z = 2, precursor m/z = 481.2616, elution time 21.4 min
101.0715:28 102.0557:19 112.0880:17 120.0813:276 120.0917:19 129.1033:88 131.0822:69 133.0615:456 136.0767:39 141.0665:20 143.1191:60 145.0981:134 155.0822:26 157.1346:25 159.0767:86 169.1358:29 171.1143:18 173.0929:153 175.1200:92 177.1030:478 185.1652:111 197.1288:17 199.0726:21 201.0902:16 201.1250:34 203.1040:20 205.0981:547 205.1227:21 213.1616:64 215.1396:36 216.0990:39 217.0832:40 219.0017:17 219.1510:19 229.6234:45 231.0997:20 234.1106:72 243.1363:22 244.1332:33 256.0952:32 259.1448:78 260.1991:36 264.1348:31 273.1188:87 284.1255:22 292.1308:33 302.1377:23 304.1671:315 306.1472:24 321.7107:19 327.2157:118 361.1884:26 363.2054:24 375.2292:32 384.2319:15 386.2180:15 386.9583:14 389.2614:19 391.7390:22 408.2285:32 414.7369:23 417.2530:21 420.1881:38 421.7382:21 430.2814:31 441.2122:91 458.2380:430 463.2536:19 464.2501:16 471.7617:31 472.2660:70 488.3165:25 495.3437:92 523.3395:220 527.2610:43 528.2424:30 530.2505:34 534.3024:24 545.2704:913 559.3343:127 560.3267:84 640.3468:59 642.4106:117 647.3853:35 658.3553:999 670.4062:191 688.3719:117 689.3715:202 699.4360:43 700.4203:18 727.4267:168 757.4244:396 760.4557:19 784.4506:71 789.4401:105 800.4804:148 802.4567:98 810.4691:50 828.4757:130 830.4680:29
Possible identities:
#1 GFVLSPGER [0.99]
Chemical formula: C43H68N12O13; Monoisotopic mass: 960.5029 Da; Error: +6.0 ppm; Intensity explained: 52%; Bond coverage: 7 of 8; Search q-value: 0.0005; Protein: Orotate phosphoribosyltransferase (pyrE, A0A1M6BSU9); Location: 105-113; Neutral mass: 960.509 Da; Order not fixed by the main ion series: G1-F2
Interpreted peaks: 175.1200 (y(1)), 361.1884 (y(3)), 458.2380 (y(4)), 229.6234 (y(4)++), 545.2704 (y(5)), 757.4244 (y(7)), 205.0981 (b(2)), 304.1671 (b(3)), 417.2530 (b(4)), 658.3553 (b(7)), 441.2122 (y(4)-NH3), 527.2610 (y(5)-H2O), 528.2424 (y(5)-NH3), 264.1348 (y(5)-H2O++), 640.3468 (b(7)-H2O), 177.1030 (a(2)), 155.0822 (internal-PG), 185.1652 (internal-VL-CO), 201.1250 (internal-LS), 213.1616 (internal-VL), 284.1255 (internal-PGE), 102.0557 (immonium E), 112.0880 (immonium R-NH3), 120.0813 (immonium F)

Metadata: The sample under study is from Desulfofundulus sp. TPOSR. Experimental condition: strain: TPOSR (DSM 110707); genome: GCF_011393055.1; material: cells; time: mid-exponential phase. Digestion of the proteins employed trypsin. Instrument: Orbitrap Exploris 480 (fragmentation by HCD).